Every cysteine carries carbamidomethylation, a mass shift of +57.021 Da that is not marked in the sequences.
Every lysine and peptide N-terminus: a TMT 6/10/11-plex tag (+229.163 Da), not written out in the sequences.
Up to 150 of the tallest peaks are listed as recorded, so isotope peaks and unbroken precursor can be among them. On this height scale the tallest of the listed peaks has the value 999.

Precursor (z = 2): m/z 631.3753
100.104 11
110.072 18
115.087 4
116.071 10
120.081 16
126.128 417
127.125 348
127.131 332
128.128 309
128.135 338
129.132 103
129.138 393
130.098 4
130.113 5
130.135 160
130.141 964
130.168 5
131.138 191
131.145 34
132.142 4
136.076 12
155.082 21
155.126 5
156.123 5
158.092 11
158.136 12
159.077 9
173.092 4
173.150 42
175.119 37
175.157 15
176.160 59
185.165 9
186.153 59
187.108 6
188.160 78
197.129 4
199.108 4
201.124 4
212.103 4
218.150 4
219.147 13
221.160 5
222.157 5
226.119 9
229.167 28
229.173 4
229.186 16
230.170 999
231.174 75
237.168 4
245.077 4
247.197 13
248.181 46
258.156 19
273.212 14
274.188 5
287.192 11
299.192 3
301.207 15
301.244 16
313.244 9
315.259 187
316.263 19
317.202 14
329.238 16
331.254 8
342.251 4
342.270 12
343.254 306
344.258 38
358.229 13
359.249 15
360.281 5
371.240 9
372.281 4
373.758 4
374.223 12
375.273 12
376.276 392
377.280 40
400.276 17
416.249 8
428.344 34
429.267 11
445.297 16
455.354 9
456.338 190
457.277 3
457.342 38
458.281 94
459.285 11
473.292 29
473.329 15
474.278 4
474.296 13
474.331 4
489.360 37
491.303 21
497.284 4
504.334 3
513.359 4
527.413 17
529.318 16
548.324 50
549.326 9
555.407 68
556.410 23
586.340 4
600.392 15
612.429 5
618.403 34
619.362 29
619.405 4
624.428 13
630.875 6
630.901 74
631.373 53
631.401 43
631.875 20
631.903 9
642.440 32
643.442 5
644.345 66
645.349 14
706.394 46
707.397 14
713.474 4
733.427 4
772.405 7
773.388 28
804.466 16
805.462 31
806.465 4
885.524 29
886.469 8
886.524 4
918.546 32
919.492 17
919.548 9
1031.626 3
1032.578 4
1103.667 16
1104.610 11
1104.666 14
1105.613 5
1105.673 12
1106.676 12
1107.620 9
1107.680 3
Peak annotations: 376.276 y1 +K, 489.360 y2 +L, 618.403 y3 +E, 733.427 y4 +D, 804.466 y5 +A, 919.492 y6 +D, 343.254 b1 +I, 458.281 b2 +D, 529.318 b3 +A, 644.345 b4 +D, 773.388 b5 +E, 886.469 b6 +L, 359.249 y1-NH3, 600.392 y3-H2O, 315.259 a1, 631.373 p^2+, 230.170 cleaved tag, 126.128 reporter ion, 127.125 reporter ion, 127.131 reporter ion, 128.128 reporter ion, 128.135 reporter ion, 129.132 reporter ion, 129.138 reporter ion, 130.135 reporter ion, 130.141 reporter ion, 131.138 reporter ion, 131.145 reporter ion, 132.142 reporter ion isotope, 231.174 cleaved tag isotope, 316.263 a1 isotope, 344.258 b1 isotope, 377.280 y1 isotope, 459.285 b2 isotope, 619.405 y3 isotope, 631.875 p^2+ isotope, 645.349 b4 isotope
Sequence: IDADELK - almost certain
Modified residues: only the fixed ones | Elemental formula: C50[13C]8H98N10[15N]2O18 | Precursor mass error: +2.3 ppm | Matched intensity: 76% | Backbone bonds with an ion: 6 of 6 | Order taken from the database: none
Looks chimeric with: LLVSAGDK, 2+, precursor 630.90. Ions: 456.338 b2, 491.303 y2, 548.324 y3, 555.407 b3, 619.362 y4, 642.440 b4, 706.394 y5, 713.474 b5, 805.462 y6, 885.524 b7, 918.546 y7

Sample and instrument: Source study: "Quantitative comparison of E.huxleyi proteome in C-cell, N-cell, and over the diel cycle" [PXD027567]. Material from Emiliania huxleyi was analysed. Protein cleavage by trypsin. These are HCD spectra acquired on Q Exactive HF.